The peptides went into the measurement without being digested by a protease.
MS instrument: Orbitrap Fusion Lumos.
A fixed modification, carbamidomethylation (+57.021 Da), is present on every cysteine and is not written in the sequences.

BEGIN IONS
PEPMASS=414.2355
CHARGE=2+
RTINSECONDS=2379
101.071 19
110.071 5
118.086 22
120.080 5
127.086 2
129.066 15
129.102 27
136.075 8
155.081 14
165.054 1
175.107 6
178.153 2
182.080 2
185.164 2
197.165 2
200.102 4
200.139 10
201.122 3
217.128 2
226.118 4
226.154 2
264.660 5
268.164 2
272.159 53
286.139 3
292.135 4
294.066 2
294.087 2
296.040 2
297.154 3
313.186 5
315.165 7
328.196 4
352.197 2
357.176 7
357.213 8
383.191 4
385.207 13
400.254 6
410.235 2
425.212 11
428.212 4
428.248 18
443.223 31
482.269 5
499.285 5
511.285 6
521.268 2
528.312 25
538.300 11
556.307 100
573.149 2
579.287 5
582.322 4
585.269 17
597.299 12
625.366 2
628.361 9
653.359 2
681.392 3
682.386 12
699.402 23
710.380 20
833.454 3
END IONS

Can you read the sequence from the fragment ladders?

For the precursor at m/z 414.2355 in charge state 2+, the neutral mass is 826.456 Da.

y series | from C-terminus | start H2O + H+ (19.018):
y1 118.086: +99.068 = V
y2 175.107: +57.021 = G
y3 272.159: +97.052 = P
y? 628.361: +356.202 = a gap, left open
y? 699.402: +71.041 = A
MH+ minus the last y ion: 128.06 = a gap (could be Q, or A + G, in either order)

Reading from the N-terminal end, the b series starts at a proton (1.007):
b? 129.066: +128.059 = a gap (could be Q, or A + G, in either order)
b? 200.102: +71.036 = A
b? 328.196: +128.094 = K
b? 443.223: +115.027 = D
b? 556.307: +113.084 = L/I
b? 653.359: +97.052 = P
b? 710.380: +57.021 = G
Beyond the last b ion, up to the whole peptide (MH+, less water): 99.07 = V

These steps get as far as <128.059>AKDLPGV, leaving the gaps open. I and L are not distinguished.

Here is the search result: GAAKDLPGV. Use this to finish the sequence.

128.059 Da is GA, whose residues add up to 128.059.
Whole peptide: calculated 826.455 Da, measured 826.456.

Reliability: very strong, 99%
Peak identities: y1 (118.086); y2 (175.107); y3 (272.159); y6 (628.361); y7 (699.402); b2 (129.066); b3 (200.102); b4 (328.196); b5 (443.223); b6 (556.307); b7 (653.359); b8 (710.380); y7-H2O (681.392); b5-H2O (425.212); b6-H2O (538.300); a2 (101.071); a6 (528.312); a7 (625.366); a8 (682.386); internal-PG-CO (127.086); internal-PG (155.081); internal-AK (200.139); internal-LPG (268.164); internal-AKD (315.165); internal-KDL (357.213); internal-DLPG (383.191); internal-AKDL (428.248)